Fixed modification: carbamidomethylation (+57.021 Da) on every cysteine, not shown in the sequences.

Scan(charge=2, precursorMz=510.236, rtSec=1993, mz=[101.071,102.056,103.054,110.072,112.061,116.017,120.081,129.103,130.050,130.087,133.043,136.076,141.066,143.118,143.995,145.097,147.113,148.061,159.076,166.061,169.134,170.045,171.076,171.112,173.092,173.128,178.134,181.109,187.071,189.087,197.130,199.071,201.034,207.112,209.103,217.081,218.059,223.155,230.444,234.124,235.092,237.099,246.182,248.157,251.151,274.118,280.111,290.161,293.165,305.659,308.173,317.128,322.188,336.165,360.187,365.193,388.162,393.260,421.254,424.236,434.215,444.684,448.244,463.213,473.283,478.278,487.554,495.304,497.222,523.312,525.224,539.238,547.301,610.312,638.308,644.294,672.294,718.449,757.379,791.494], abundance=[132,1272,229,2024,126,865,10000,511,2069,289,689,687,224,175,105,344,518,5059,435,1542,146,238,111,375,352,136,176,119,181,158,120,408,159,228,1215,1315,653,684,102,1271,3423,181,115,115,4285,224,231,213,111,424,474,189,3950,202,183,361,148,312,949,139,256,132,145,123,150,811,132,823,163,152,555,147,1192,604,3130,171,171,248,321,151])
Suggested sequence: IHAVGCFSE (99%)
Intensity explained: 72%; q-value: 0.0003; Neutral mass: 1018.457 Da; Stretches of unproven order: I1-H2
Peak identities:
| m/z | ion |
|---|---|
| 148.061 | y1 |
| 235.092 | y2 |
| 251.151 | b2 |
| 322.188 | b3 |
| 421.254 | b4 |
| 478.278 | b5 |
| 638.308 | b6 |
| 130.050 | y1-H2O |
| 217.081 | y2-H2O |
| 444.684 | y8-H2O++ |
| 223.155 | a2 |
| 393.260 | a4 |
| 610.312 | a6 |
| 143.118 | int. AV-CO |
| 171.112 | int. AV |
| 181.109 | int. HA-CO |
| 209.103 | int. HA |
| 218.059 | int. GC |
| 308.173 | int. HAV |
| 317.128 | int. VGC |
| 365.193 | int. HAVG |
| 102.056 | imm(E) |
| 110.072 | imm(H) |
| 120.081 | imm(F) |
| 133.043 | imm(C(cam)) |

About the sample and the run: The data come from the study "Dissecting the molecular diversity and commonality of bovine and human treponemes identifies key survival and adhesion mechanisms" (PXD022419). Recorded for this sample: organism: Treponema pedis; material: cell pellet. Peptides were produced with trypsin as the protease. The peptides were measured on Q Exactive.